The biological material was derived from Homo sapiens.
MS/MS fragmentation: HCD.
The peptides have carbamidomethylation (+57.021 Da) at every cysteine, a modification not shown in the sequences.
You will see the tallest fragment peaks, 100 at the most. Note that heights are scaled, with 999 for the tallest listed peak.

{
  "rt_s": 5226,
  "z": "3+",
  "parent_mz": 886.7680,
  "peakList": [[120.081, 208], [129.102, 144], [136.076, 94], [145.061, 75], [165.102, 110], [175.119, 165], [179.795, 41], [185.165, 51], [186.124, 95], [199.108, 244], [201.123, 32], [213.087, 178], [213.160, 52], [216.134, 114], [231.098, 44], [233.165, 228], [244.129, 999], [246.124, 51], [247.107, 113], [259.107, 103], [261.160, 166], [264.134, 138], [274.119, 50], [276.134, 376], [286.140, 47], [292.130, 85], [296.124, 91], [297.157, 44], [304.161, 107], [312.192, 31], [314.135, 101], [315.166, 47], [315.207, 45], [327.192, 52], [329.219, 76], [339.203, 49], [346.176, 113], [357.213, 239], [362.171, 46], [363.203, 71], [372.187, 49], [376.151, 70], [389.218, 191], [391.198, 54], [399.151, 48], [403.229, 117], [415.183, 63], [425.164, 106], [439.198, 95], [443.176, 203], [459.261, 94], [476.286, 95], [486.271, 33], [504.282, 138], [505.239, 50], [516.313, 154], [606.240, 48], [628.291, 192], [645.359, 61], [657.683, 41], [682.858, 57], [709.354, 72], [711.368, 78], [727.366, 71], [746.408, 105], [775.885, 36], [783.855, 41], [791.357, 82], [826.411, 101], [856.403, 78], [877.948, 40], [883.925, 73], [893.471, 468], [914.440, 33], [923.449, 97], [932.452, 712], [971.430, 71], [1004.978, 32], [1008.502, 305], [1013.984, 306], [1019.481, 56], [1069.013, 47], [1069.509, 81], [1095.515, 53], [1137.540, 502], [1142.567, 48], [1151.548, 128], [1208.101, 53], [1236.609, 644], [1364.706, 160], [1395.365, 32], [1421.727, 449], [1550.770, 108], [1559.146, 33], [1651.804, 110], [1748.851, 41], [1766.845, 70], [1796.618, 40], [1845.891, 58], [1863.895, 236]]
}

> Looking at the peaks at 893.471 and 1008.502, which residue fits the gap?
Peak-to-peak difference 115.031; matches aspartate (D), residue mass 115.027.

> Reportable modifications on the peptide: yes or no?
No, there is none to report.

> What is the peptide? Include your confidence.
SGVLFQYPDTEGKVEDFTELVER (99%)

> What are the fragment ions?
mz,ion
120.081,immonium F
136.076,immonium Y
145.061,b(2)
175.119,y(1)
185.165,int VL-CO
186.124,int GK
213.087,int PD
213.160,int VL
216.134,a(3)
231.098,int TE
233.165,int LF-CO
244.129,b(3)
261.160,int LF
264.134,int QY-CO
276.134,int FQ
292.130,int QY
296.124,int PDT-H2O
297.157,int EGK-H2O
304.161,y(2)
314.135,int PDT
315.166,int EGK
329.219,a(4)
339.203,b(4)-H2O
357.213,b(4)
376.151,int YPD
389.218,int LFQ
403.229,y(3)
439.198,int FQY
443.176,int PDTE
476.286,a(5)
486.271,b(5)-H2O
504.282,b(5)
516.313,y(4)
628.291,int PDTEGK
645.359,y(5)
682.858,y(11)(2+)
711.368,y(12)(2+)
746.408,y(6)
775.885,y(13)(2+)
826.411,y(14)(2+)
883.925,y(15)(2+)
893.471,y(7)
923.449,y(16)-H2O(2+)
932.452,y(16)(2+)
1004.978,y(17)-H2O(2+)
1008.502,y(8)
1013.984,y(17)(2+)
1069.013,y(18)-H2O(2+)
1069.509,y(18)-NH3(2+)
1137.540,y(9)
1151.548,y(19)(2+)
1236.609,y(10)
1364.706,y(11)
1421.727,y(12)
1550.770,y(13)
1651.804,y(14)
1766.845,y(15)
1845.891,y(16)-H2O
1863.895,y(16)